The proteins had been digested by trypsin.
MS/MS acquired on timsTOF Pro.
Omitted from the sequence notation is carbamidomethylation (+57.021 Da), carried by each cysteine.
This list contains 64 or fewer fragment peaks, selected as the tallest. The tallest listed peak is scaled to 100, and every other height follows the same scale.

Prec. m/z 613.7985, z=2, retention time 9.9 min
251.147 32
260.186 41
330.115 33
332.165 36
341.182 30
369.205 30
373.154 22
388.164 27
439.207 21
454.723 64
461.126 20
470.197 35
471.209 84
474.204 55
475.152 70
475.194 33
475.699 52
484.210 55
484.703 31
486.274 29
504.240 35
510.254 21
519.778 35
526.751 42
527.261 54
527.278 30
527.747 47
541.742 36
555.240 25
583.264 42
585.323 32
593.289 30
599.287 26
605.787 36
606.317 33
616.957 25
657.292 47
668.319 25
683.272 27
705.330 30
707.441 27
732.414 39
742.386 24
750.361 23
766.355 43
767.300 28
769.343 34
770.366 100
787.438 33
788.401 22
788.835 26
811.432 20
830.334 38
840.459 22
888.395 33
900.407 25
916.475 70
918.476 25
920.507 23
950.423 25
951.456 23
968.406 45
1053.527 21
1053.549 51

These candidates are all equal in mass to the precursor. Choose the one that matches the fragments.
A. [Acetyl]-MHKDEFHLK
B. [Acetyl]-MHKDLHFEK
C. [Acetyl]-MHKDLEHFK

Answer: A

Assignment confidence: very likely, 95%
Peak labels: b3 = 439.21; b7-H2O²⁺ = 475.19; b7-NH3²⁺ = 475.70; b7²⁺ = 484.21; y8²⁺ = 527.28; b5 = 683.27; y6-H2O = 770.37; y6 = 788.40; b6 = 830.33; y7 = 916.48; y8 = 1053.55